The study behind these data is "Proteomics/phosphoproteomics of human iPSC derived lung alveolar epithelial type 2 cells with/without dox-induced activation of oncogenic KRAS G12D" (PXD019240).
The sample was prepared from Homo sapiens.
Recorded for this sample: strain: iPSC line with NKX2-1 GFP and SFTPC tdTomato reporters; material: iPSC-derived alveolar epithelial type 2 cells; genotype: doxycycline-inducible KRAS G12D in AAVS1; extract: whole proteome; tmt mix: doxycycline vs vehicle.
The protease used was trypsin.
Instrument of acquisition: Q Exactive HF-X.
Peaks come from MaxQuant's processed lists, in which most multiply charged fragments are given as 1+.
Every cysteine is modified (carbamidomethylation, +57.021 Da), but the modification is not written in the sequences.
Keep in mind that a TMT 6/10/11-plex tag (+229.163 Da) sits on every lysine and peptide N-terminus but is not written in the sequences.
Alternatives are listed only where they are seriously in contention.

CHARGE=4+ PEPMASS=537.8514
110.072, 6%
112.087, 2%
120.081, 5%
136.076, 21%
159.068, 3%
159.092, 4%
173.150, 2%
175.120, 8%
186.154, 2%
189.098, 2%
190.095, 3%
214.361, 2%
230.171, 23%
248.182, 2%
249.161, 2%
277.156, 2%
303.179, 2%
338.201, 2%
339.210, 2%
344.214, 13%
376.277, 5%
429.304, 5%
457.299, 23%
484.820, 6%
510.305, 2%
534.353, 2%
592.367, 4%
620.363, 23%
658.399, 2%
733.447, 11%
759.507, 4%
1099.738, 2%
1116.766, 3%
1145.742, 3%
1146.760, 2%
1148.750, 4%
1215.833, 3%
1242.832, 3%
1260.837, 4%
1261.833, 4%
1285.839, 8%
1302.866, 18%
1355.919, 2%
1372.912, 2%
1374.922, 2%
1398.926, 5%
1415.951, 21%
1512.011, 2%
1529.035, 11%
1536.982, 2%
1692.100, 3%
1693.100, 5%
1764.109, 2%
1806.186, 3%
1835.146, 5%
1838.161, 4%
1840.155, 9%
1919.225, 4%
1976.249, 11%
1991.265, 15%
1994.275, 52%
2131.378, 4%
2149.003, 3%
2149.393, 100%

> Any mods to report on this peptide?
None.

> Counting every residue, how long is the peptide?
Residues: 13.

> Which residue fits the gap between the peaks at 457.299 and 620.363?
The separation is 163.064, consistent with tyrosine (Y) at residue mass 163.063.

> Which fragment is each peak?
175.120  y1
759.507  y5
1116.766  y6
1215.833  y7
1302.866  y8
1415.951  y9
1529.035  y10
1692.100  y11
344.214  b1
457.299  b2
620.363  b3
733.447  b4
1099.738  y6-NH3
1285.839  y8-NH3
1398.926  y9-NH3
1512.011  y10-NH3
429.304  a2
592.367  a3
112.087  imm(R-NH3)
136.076  imm(Y)
230.171  tag ion
1693.100  y11+i

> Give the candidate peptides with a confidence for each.
1. NLYIISVKGIKGR, 99%

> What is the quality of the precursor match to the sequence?
Calc. m/z 537.8513, error +0.1 ppm.

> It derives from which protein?
Large ribosomal subunit protein uL14 (RPL23, P62829), residues 36 to 48.